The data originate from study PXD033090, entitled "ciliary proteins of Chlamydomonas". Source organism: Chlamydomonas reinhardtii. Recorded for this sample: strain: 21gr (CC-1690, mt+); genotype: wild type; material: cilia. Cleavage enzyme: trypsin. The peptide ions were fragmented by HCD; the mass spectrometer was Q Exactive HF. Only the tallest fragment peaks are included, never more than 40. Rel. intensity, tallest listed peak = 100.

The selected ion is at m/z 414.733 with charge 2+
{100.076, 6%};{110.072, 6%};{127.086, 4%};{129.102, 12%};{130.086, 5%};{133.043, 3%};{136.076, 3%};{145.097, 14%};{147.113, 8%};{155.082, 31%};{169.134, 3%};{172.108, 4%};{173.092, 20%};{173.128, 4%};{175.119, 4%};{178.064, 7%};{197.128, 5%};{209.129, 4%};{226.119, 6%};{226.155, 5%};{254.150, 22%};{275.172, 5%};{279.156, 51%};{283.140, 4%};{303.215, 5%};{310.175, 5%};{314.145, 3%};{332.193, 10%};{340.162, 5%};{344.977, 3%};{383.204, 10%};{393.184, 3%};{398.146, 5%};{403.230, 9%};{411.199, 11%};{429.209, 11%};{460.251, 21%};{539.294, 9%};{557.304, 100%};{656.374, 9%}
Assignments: y1 +K = 147.113 | y3 +GA = 275.172 | y4 +G = 332.193 | y5 +A = 403.230 | y6 +G = 460.251 | y7 +P = 557.304 | y7²⁺ = 279.156 | y8 +V = 656.374 | b2 +AT = 173.092 | y1-H2O = 129.102 | y1-NH3 = 130.086 | b2-H2O = 155.082 | b3-H2O = 254.150 | a2 = 145.097 | VP-CO internal = 169.134 | VP internal = 197.128 | PGA internal = 226.119 | PGAG internal = 283.140 | PGAGG internal = 340.162 | PGAGGA internal = 411.199
Putative peptide: ATVPGAGGAK 0.99
Calculated monoisotopic mass: 827.4501 Da; Backbone bonds with an ion: 7 of 9; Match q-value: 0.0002; Observed mass: 827.451 Da